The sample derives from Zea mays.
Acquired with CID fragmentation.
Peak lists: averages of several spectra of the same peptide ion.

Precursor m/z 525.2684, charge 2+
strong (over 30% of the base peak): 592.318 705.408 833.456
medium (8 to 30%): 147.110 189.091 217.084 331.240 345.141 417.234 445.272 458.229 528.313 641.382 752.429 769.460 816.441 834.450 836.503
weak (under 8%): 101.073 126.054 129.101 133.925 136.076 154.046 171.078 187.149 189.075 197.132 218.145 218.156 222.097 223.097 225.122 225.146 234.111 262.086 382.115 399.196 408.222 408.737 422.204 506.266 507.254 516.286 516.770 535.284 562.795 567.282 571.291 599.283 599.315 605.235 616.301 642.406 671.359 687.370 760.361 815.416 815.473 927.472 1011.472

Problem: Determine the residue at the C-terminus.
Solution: That is lysine (K).

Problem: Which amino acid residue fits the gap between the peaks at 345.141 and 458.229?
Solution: The distance between the peaks is 113.088, which fits the residue mass of leucine or isoleucine (L/I), 113.084.

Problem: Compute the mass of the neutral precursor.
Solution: Subtract 1.00728 from the m/z and multiply the result by 2: 1048.522 Da.

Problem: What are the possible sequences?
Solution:
1. SEQIM[+15.9949]NLAK (high, 99%)

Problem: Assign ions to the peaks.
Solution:
mz,ion
101.073,imm(Q)
129.101,y1-H2O
147.110,y1
189.091,a2
217.084,b2
218.145,y2
262.086,int. M[+15.9949]N
331.240,y3
345.141,b3
417.234,y7^2+
445.272,y4
458.229,b4
516.770,precursor-NH3^2+
528.313,y5-CH4SO
592.318,y5
705.408,y6
769.460,y7-CH4SO
816.441,y7-NH3
833.456,y7
834.450,y7 iso1

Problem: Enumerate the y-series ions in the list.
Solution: y1, y2, y3, y4, y5, y6 and y7.

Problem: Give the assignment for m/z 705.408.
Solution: m/z 705.408 corresponds to y6, i.e. the last 6 residues (IMNLAK), charge 1+.